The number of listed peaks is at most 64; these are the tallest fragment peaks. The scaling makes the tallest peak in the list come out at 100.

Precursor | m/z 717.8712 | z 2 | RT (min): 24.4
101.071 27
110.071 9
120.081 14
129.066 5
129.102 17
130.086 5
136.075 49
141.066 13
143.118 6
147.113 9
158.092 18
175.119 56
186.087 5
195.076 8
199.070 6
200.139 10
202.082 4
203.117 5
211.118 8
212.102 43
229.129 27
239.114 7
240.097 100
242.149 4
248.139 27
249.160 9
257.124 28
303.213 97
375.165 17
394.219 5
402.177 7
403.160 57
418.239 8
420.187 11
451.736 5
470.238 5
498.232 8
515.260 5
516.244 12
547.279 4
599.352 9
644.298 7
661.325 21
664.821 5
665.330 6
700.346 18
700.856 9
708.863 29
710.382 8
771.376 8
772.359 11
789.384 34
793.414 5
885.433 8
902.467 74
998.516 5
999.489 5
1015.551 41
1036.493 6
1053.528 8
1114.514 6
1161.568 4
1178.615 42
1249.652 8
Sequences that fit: no peptide assigned
Observed mass: 1433.728 Da

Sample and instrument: The sample comes from Escherichia coli. The protease here was trypsin. Fragment spectra were generated by HCD and measured on Q Exactive.